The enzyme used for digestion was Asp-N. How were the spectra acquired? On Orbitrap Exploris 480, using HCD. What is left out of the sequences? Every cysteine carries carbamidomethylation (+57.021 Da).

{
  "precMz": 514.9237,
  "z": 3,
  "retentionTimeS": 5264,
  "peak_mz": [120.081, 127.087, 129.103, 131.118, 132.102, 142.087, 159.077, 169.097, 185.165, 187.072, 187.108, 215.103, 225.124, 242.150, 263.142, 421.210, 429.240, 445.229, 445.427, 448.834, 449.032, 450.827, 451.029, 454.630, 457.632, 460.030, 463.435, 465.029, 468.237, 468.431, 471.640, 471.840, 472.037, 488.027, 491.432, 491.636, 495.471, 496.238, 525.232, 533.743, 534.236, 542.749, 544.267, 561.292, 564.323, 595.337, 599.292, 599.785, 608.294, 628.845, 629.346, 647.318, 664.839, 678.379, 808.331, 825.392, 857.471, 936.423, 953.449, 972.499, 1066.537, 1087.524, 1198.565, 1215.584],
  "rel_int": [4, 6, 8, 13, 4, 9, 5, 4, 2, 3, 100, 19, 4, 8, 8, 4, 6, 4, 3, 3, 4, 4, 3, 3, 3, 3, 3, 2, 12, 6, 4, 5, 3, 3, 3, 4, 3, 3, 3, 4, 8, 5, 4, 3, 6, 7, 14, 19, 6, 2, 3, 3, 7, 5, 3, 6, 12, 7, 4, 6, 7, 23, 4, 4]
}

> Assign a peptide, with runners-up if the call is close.
DVLQDDFRYKML
Estimated confidence: confident

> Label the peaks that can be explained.
a2+ 187.108, y8+ 1087.524, b2+ 215.103, y9-NH3++ 599.785, y9-H2O++ 599.292, y6+ 857.471, int(LQ) 242.150, y2+ 263.142, int(FRYK) 595.337, y10++ 664.839, y9++ 608.294, y7+ 972.499, y6++ 429.240, y8++ 544.267, y9-NH3+ 1198.565, y9+ 1215.584, y1+ 132.102, F immonium 120.081

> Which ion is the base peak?
Ion: a2+. m/z: 187.108. Corresponds to the first 2 residues (DV), charge 1+, minus CO.

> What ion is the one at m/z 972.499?
m/z 972.499 represents y7+, namely the last 7 residues (DFRYKML), charge 1+.

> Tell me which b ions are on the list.
b2.